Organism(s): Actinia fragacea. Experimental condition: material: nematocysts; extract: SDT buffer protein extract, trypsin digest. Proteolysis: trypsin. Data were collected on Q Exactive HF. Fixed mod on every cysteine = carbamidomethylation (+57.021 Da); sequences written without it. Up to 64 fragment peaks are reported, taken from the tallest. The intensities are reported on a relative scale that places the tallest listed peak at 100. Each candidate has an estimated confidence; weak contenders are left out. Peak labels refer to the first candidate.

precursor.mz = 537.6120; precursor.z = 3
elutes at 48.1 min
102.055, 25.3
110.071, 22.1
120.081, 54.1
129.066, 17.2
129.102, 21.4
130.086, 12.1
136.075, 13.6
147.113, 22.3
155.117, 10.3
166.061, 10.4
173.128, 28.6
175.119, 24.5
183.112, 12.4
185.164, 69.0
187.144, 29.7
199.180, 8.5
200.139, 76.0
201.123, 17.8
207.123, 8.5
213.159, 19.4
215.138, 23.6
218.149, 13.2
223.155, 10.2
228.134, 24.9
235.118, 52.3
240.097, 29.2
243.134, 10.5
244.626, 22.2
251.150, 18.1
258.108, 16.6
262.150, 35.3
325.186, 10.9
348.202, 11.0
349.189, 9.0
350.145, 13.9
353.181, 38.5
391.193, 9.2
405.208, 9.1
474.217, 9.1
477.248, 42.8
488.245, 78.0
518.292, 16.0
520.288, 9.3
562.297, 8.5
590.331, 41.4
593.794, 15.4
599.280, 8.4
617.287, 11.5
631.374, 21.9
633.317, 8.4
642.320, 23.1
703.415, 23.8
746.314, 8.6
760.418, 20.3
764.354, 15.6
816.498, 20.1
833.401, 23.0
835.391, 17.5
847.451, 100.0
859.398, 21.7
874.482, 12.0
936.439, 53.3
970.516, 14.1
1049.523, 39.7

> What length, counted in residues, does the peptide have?
Peptide length = 14 residues.

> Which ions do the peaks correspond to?
175.119 is y1 +R, 262.150 is y2 +S, 391.193 is y3 +E, 488.245 is y4 +P, 244.626 is y4²⁺, 617.287 is y5 +E, 764.354 is y6 +F, 835.391 is y7 +A, 936.439 is y8 +T, 1049.523 is y9 +L, 593.794 is y10²⁺ +H, 642.320 is y11²⁺ +P, 213.159 is b2 +LV, 562.297 is b5 +DPH, 599.280 is y5-H2O, 633.317 is y11-H2O²⁺, 185.164 is a2, 187.144 is internal-LT-CO, 207.123 is internal-PH-CO, 215.138 is internal-LT, 223.155 is internal-HL-CO, 235.118 is internal-PH, 251.150 is internal-HL, 348.202 is internal-PHL, 350.145 is internal-DPH, 520.288 is internal-PHLTA, 102.055 is imm E, 110.071 is imm H, 120.081 is imm F

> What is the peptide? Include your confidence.
LVDPHLTAFEPESR
Conf.: very strong, 99%
Other candidates: none
Probable co-eluting peptide: EQLLIGAMAK, 2+, precursor 537.31. Ions: 147.113 is y1, 218.149 is y2, 258.108 is b2, 349.189 is y3, 477.248 is y5, 590.331 is y6, 703.415 is y7, 816.498 is y8